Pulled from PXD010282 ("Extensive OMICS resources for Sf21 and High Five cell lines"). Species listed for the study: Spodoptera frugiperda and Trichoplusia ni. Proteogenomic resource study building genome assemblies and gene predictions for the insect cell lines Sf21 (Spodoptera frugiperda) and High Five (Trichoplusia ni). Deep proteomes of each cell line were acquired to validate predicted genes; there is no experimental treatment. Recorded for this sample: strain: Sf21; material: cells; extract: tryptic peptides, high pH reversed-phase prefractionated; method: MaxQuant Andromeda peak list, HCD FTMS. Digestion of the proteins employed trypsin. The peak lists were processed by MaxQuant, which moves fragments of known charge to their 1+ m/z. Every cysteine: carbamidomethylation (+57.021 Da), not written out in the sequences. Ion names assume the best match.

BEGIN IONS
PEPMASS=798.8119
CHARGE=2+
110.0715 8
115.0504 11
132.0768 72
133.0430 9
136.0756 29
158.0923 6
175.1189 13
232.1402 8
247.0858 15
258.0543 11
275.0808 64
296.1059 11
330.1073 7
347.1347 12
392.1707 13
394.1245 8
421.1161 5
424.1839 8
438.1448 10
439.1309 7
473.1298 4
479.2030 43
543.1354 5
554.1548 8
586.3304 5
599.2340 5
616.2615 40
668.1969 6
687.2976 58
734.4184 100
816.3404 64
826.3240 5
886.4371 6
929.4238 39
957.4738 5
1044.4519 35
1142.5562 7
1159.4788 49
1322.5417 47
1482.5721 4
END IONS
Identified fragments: y1 +R (175.12) | y2 +G (232.14) | y3 +C (392.17) | y4 +S (479.20) | y5 +H (616.26) | y6 +A (687.30) | y7 +E (816.34) | y8 +I (929.42) | y9 +D (1044.45) | y10 +D (1159.48) | y11 +Y (1322.54) | y12 +C (1482.57) | b2 +NC (275.08) | b3 +Y (438.14) | b5 +DD (668.20) | y1-NH3 (158.09) | y5-NH3 (599.23) | b2-NH3 (258.05) | b3-NH3 (421.12) | a2 (247.09) | internal YDD (394.12) | internal CYD (439.13) | internal CYDD (554.15) | imm H (110.07) | imm C(cam) (133.04) | imm Y (136.08)
Matches:
1. NCYDDIEAHSCGR - 99%
Order not fixed by the main ion series: none